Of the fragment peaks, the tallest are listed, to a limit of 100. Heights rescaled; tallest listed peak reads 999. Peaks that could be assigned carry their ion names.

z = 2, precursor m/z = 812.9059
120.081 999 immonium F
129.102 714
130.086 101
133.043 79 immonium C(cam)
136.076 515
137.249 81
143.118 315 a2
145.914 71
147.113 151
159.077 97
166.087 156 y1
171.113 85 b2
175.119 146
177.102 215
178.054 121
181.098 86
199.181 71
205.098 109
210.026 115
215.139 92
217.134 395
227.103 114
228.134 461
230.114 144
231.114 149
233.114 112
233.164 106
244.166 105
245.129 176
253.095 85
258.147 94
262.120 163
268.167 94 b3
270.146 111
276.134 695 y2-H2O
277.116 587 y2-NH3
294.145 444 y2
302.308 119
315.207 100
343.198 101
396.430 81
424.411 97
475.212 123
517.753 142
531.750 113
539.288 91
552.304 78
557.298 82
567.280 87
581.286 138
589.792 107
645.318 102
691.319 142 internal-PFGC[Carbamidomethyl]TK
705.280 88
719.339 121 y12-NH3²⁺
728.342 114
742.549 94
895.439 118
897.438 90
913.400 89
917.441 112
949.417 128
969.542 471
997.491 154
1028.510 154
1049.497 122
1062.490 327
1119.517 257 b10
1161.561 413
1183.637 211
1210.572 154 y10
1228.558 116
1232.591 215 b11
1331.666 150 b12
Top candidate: GLPFGC[Carbamidomethyl]TKEEIVQF
ID confidence: near certain
Chemical formula: C74H113N17O22S | Precursor error: +0.3 ppm | Explained intensity: 33% | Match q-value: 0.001 | Protein: Heterogeneous nuclear ribonucleoprotein F (HNRNPF, P52597) | Position in protein: 117-130 | Measured neutral mass: 1623.797 Da | Order taken from the database: G1-L2, G5-E10

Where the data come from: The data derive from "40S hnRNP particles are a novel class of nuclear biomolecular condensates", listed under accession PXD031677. Species: Homo sapiens. The digesting enzyme was trypsin.